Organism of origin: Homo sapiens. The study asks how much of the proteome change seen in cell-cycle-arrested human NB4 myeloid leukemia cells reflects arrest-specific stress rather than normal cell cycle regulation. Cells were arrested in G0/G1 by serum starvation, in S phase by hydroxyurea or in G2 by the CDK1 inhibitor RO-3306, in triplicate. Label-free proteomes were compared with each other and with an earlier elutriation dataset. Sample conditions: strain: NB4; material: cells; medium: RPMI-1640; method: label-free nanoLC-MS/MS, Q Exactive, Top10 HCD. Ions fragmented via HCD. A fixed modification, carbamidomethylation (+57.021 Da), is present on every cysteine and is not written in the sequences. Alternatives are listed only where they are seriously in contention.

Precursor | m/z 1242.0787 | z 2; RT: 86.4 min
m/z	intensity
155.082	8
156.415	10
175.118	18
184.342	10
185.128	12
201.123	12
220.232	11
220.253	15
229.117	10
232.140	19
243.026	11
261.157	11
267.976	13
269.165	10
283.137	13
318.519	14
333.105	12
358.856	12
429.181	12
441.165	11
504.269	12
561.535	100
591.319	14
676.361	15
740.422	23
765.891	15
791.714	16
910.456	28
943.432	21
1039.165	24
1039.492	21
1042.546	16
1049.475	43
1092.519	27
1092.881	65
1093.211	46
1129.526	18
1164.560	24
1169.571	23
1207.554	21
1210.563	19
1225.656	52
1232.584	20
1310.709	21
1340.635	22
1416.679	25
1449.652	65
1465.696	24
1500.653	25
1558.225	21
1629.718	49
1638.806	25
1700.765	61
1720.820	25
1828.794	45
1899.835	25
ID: ALSNPTAQAECTAEEAYTLTEGR
Confidence in the match: 90%
Modified residues: only the fixed ones
Elemental formula: C102H163N29O41S
Precursor mass error: +5.9 ppm
Intensity explained: 29%
Cleavages seen: 13 of 22
Protein match: NAD-dependent malic enzyme, mitochondrial (ME2, P23368)
Residues: 418-440
Neutral mass: 2482.143 Da
Stretches of unproven order: A1-L2, S3-N4, P5-T6, T12-E14, A16-Y17, T18-E21
What each peak is: 175.118 is y1, 185.128 is b2, 232.140 is y2, 676.361 is y6, 910.456 is y8, 1039.492 is y9, 1049.475 is y19^2+, 1340.635 is y12, 1500.653 is y13, 1629.718 is y14, 1700.765 is y15, 1828.794 is y16, 1899.835 is y17